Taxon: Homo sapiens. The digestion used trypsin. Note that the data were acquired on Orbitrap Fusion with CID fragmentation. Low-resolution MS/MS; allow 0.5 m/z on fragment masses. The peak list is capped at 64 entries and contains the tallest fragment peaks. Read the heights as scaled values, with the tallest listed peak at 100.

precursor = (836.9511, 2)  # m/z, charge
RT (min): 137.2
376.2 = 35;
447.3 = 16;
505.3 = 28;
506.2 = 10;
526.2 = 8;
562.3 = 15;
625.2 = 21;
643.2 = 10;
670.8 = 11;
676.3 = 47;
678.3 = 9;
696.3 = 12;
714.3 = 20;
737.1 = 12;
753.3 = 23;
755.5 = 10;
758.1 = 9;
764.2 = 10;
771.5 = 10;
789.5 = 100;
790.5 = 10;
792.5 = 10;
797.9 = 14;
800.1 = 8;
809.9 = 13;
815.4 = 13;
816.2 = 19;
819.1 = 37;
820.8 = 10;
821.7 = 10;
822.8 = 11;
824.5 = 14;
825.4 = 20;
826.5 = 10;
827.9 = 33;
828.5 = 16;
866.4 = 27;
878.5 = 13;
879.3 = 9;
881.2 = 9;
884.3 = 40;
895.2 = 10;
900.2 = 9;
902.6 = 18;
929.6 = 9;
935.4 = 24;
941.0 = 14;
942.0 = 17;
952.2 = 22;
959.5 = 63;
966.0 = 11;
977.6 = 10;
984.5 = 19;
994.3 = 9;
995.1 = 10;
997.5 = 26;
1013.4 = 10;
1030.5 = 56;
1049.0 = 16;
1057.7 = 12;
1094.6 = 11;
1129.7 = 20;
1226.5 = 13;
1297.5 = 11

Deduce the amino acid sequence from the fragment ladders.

Precursor m/z 836.9511 at 2+ works out to 1671.888 Da neutral mass.

y ladder (C-terminus first), start = water + proton (19.018):
y1 376.2: +357.2 = K(+229.16)
y2 447.3: +71.1 = A
y3 562.3: +115.0 = D
y4 676.3: +114.0 = N
y5 789.5: +113.2 = L/I
y6 902.6: +113.1 = L/I
y7 959.5: +56.9 = G
y8 1030.5: +71.0 = A
y9 1129.7: +99.2 = V
Taking the last y ion from MH+ leaves 543.2 = perhaps K(+229.16) + W (order unknown)

From the N-terminus, the b series, with one proton (1.007) as its origin:
b? 643.2: +642.2 = a gap (residues unknown)
b? 714.3: +71.1 = A
b? 884.3: +170.0 = perhaps A + V, or G + L/I (order unknown)
b? 997.5: +113.2 = L/I
b? 1226.5: +229.0 = perhaps D + N, or Q + T (order unknown)
b? 1297.5: +71.0 = A
Going from the last b ion to the whole peptide (MH+ minus water): 357.4 = K(+229.16)

Sequence with mass gaps: {543.2}VAGLLNDAK(tmt). L is written for L/I.

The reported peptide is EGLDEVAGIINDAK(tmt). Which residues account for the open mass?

Gap 543.2 -> EGLDE (543.218)
Peptide mass: 1671.888 Da (calculated).

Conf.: confident
Fragment matches:
376.2 y1
447.3 y2
526.2 b5-H2O
562.3 y3
625.2 b6-H2O
643.2 b6
676.3 y4
696.3 b7-H2O
714.3 b7
753.3 b8-H2O
771.5 y5-H2O or b8
789.5 y5
790.5 y5 isotope
827.9 prec-H2O²⁺
866.4 b9-H2O
884.3 b9
902.6 y6
959.5 y7
997.5 b10
1030.5 y8
1094.6 b11-NH3
1129.7 y9
1226.5 b12
1297.5 b13